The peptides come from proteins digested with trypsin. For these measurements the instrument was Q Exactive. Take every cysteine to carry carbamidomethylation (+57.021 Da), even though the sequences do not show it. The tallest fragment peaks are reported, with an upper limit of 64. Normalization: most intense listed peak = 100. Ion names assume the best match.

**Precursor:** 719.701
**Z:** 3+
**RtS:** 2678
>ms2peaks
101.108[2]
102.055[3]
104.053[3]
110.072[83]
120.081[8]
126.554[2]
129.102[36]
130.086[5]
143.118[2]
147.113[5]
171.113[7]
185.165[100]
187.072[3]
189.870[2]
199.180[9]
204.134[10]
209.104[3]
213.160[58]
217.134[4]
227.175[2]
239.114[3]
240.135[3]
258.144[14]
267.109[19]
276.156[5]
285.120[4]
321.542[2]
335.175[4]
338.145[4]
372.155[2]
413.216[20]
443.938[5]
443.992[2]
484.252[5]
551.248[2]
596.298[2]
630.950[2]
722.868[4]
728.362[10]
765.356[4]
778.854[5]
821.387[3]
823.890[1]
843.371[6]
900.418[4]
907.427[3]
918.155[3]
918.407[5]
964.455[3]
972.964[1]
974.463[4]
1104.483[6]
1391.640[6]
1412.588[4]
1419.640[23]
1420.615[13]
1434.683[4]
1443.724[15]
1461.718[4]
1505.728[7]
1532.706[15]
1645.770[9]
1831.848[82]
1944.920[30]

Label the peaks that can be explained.
101.108  imm. K
102.055  imm. E
110.072  imm. H
120.081  imm. F
129.102  y1-H2O
130.086  y1-NH3
143.118  int. IG-CO
147.113  y1
171.113  int. IG
185.165  a2
187.072  int. GE
199.180  int. LI-CO
209.104  int. AH
213.160  b2
227.175  int. LI
239.114  int. HE-CO
258.144  y2-H2O
267.109  int. HE
276.156  y2
338.145  int. AHE
413.216  y3
484.252  y4
907.427  y16-H2O(2+)
964.455  y17-NH3(2+)
972.964  y17(2+)
1443.724  y12
1645.770  y14
1831.848  y16
1944.920  y17

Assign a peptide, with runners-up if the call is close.
VLIGESDTLERSEPFAHEK
Conf.: 0.99

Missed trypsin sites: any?
1, namely after R11.

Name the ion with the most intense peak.
The peak at m/z 185.165 is assigned to a2, which represents the first 2 residues (VL), charge 1+, minus CO.